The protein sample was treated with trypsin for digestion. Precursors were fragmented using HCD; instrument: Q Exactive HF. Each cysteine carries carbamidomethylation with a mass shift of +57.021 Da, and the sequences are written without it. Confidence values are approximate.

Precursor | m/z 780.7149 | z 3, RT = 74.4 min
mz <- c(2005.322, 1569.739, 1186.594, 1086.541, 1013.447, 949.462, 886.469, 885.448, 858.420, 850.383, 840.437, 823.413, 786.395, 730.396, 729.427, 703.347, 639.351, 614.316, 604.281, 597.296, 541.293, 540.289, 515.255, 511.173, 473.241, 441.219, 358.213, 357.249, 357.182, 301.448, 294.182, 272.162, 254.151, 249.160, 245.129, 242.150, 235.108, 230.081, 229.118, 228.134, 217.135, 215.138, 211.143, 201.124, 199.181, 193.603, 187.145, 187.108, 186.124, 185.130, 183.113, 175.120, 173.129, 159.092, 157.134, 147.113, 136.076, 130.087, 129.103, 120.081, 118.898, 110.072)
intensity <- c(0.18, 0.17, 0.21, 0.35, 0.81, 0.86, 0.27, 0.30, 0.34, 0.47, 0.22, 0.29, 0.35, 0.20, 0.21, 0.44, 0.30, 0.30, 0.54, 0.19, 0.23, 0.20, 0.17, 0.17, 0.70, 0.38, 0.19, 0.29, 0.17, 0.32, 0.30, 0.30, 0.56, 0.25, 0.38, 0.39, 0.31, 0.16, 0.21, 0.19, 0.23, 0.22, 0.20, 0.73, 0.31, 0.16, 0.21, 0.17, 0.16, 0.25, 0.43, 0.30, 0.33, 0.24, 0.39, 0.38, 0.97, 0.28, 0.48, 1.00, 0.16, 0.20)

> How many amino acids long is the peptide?
Its length is 19 residues.

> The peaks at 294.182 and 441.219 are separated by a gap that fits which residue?
Gap: 147.037 | Match: methionine (M) with oxidation | Residue mass: 147.035

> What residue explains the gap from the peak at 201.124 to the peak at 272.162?
The separation is 71.038, consistent with alanine (A) at residue mass 71.037.

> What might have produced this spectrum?
VTAINDPFIDLQYM(+15.99)VYM(+15.99)FK
Certainty: near certain, 99%

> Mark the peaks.
120.081 (immonium F) | 129.103 (y1-H2O) | 130.087 (y1-NH3) | 136.076 (immonium Y) | 147.113 (y1) | 157.134 (internal AI-CO) | 173.129 (a2) | 183.113 (b2-H2O) | 185.130 (internal AI) | 201.124 (b2) | 217.135 (internal PF-CO) | 228.134 (internal IN) | 229.118 (internal ID) | 242.150 (internal LQ) | 245.129 (internal PF) | 254.151 (b3-H2O) | 272.162 (b3) | 294.182 (y2) | 358.213 (internal PFI) | 441.219 (y3) | 473.241 (internal DPFI) | 597.296 (b6-NH3) | 604.281 (y4) | 614.316 (b6) | 639.351 (y5-CH4SO) | 703.347 (y5) | 840.437 (b8-H2O) | 850.383 (y6) | 1013.447 (y7) | 1086.541 (b10)